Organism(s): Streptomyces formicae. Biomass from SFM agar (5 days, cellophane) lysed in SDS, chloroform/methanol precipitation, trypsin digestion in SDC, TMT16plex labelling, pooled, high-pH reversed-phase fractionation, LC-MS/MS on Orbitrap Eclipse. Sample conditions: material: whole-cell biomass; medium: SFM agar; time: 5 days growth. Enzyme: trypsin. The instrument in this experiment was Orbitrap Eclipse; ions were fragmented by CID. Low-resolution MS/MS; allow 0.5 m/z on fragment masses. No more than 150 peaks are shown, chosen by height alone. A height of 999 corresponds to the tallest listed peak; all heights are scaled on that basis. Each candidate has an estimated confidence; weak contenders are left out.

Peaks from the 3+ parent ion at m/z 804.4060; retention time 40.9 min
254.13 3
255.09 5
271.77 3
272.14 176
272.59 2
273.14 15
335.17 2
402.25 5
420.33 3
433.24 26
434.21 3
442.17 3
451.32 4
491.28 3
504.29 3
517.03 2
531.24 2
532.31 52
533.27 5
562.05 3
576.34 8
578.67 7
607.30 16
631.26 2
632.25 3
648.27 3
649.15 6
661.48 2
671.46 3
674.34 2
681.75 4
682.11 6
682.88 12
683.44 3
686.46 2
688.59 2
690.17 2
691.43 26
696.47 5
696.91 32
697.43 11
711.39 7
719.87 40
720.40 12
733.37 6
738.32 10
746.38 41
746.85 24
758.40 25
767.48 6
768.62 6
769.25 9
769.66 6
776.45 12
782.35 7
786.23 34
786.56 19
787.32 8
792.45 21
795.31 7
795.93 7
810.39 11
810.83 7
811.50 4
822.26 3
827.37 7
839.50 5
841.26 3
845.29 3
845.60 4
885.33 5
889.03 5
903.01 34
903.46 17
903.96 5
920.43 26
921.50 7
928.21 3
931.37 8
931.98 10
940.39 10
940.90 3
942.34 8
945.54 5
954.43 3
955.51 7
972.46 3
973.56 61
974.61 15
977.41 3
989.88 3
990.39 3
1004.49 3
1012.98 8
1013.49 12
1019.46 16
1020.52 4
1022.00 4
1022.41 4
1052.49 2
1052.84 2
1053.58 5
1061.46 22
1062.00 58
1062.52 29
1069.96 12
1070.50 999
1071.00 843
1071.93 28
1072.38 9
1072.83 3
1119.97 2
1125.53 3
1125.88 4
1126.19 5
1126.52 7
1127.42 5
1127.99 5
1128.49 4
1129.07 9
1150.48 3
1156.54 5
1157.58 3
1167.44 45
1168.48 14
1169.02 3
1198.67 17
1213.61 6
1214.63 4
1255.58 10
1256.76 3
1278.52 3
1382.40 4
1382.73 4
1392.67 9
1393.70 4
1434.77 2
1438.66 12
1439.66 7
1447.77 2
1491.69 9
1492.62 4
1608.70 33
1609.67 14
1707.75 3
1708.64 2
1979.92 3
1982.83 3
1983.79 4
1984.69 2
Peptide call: [TMTpro]-QVPESQPQGHVQGQGYDPR
ID confidence: very high
Next best: none
Modifications: a TMTpro tag on the N-terminus
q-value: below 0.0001
Protein: Xanthine dehydrogenase iron-sulfur subunit (KY5_3099c, A0A291Q9E3)
Location: 98-116
Protein's organism: Streptomyces formicae
Assignments:
* 272.14 = y2
* 433.24 = b1
* 434.21 = b1 isotope
* 532.31 = b2
* 533.27 = b2 isotope
* 696.91 = b10++
* 719.87 = y13++
* 746.38 = b11++
* 758.40 = b4
* 792.45 = y7
* 903.01 = b14++
* 920.43 = y8
* 921.50 = y8 isotope
* 973.56 = b6
* 974.61 = b6 isotope
* 1061.46 = b17-H2O++
* 1071.00 = b17++